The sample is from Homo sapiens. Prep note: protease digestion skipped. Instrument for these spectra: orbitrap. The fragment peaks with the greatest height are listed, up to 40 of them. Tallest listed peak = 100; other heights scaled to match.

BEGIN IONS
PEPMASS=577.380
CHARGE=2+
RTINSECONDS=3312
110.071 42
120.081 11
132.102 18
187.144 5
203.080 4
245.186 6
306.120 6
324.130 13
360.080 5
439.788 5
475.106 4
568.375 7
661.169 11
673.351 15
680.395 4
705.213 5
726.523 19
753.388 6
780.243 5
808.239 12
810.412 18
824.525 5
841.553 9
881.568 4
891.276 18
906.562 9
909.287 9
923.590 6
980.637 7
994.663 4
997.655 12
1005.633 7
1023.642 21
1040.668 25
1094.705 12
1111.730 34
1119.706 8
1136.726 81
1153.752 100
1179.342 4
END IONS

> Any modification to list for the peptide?
None.

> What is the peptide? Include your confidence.
RRDIRILVL, probability 0.98

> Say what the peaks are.
y1 132.10, y6 726.52, y7 841.55, y8 997.66, b7 923.59, y7-NH3 824.53, b5-NH3 680.40, b7-NH3 906.56, b8-NH3 1005.63, precursor-H2O²⁺ 568.38, precursor 1153.75

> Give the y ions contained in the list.
y1, y6, y7 and y8.

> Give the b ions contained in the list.
b7.

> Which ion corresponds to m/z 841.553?
Ion y7 is the peak at m/z 841.553: the last 7 residues (DIRILVL), charge 1+.

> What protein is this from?
2',3'-cyclic-nucleotide 3'-phosphodiesterase (CNP, P09543), residues 113 to 121.